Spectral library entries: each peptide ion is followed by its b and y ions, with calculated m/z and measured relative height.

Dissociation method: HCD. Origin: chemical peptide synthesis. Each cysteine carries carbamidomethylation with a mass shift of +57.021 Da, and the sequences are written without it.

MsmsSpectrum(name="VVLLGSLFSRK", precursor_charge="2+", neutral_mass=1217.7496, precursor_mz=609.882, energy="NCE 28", peaks={147.113: (2, "y1+"), 199.144: (60, "b2+"), 303.214: (2, "y2+"), 312.228: (59, "b3+"), 390.246: (4, "y3+"), 397.730: (5, "y7++"), 425.312: (7, "b4+"), 454.272: (20, "y8++"), 482.334: (2, "b5+"), 510.814: (80, "y9++"), 536.829: (1, "b10++"), 537.314: (15, "y4+"), 560.348: (17, "y10++"), 569.366: (2, "b6+"), 650.398: (10, "y5+"), 682.450: (1, "b7+"), 737.430: (18, "y6+"), 794.452: (100, "y7+"), 829.518: (1, "b8+"), 907.536: (52, "y8+"), 1020.620: (50, "y9+"), 1072.651: (1, "b10+"), 1119.688: (1, "y10+")})

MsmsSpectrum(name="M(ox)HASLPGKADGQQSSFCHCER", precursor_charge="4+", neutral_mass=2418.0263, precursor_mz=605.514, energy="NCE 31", peaks={175.119: (21, "y1+"), 285.102: (55, "b2+"), 301.129: (16, "y4++"), 304.162: (10, "y2+"), 356.139: (33, "b3+"), 381.145: (17, "y5++"), 443.171: (22, "b4+"), 446.547: (3, "b13+++"), 454.679: (15, "y6++"), 455.234: (7, "b9++"), 464.192: (39, "y3+"), 498.195: (11, "y7++"), 512.748: (5, "b10++"), 541.258: (7, "b11++"), 541.711: (17, "y8++"), 556.255: (44, "b5+"), 570.576: (12, "y14+++"), 601.251: (81, "y4+"), 621.934: (100, "y16+++"), 659.628: (13, "y17+++"), 669.317: (4, "b13++"), 688.639: (11, "y18+++"), 698.280: (48, "y11++"), 710.329: (19, "b7+"), 712.318: (47, "y19+++"), 712.833: (3, "b14++"), 755.794: (45, "y12++"), 758.004: (11, "y20+++"), 761.282: (45, "y5+"), 791.312: (64, "y13++"), 829.883: (4, "b16++"), 855.360: (6, "y14++"), 883.870: (18, "y15++"), 908.350: (26, "y6+"), 932.397: (49, "y16++"), 995.382: (29, "y7+"), 1032.455: (4, "y18++"), 1082.414: (31, "y8+"), 1210.473: (9, "y9+")})

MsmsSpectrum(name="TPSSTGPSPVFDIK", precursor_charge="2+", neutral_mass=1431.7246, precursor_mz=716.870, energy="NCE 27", peaks={147.113: (34, "y1+"), 199.108: (57, "b2+"), 260.197: (82, "y2+"), 286.140: (21, "b3+"), 373.172: (27, "b4+"), 375.224: (22, "y3+"), 451.753: (8, "y8++"), 474.219: (29, "b5+"), 480.263: (4, "y9++"), 522.292: (31, "y4+"), 530.787: (8, "y10++"), 531.241: (20, "b6+"), 574.303: (2, "y11++"), 617.819: (11, "y12++"), 621.361: (2, "y5+"), 628.294: (1, "b7+"), 666.346: (100, "y13++"), 715.326: (16, "b8+"), 718.413: (32, "y6+"), 805.445: (5, "y7+"), 812.378: (1, "b9+"), 902.498: (68, "y8+"), 911.447: (14, "b10+"), 959.520: (88, "y9+"), 1058.515: (4, "b11+"), 1060.567: (42, "y10+"), 1147.599: (26, "y11+"), 1173.542: (35, "b12+"), 1234.631: (37, "y12+"), 1286.626: (9, "b13+"), 1331.684: (1, "y13+")})